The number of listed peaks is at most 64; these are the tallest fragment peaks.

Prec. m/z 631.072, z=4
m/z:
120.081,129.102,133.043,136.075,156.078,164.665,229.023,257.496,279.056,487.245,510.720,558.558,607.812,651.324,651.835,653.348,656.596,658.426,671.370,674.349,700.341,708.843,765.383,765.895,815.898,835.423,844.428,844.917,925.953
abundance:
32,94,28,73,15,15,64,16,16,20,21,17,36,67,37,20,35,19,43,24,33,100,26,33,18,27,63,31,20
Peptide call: KQTEIAYGTLDSGSTKEFFRRS (fairly high, 90%)
PTMs: none
Chemical formula: C110H173N31O37
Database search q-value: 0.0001
Order not shown by the fragments: K1-E4, I5-A6, G13-S22
Peaks accounted for:
ion	m/z
y12++	708.843
immonium Y	136.075
y11++	651.324
y15++	844.428
b6	671.370
y10++	607.812
y12-NH3++	700.341
b2-H2O++	120.081
y15-H2O++	835.423
y13++	765.383
b4	487.245
y16++	925.953
b6-H2O	653.348
y14++	815.898

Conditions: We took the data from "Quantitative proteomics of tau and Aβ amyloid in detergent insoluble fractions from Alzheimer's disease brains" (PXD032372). Sample origin: Homo sapiens. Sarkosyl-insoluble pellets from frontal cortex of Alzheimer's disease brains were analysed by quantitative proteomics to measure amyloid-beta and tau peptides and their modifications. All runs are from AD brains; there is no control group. Sample conditions: material: frontal cortex; clinical group: Alzheimer's disease. Peptides were generated by digestion with Lys-N. Instrument: Orbitrap Eclipse; fragmentation: HCD.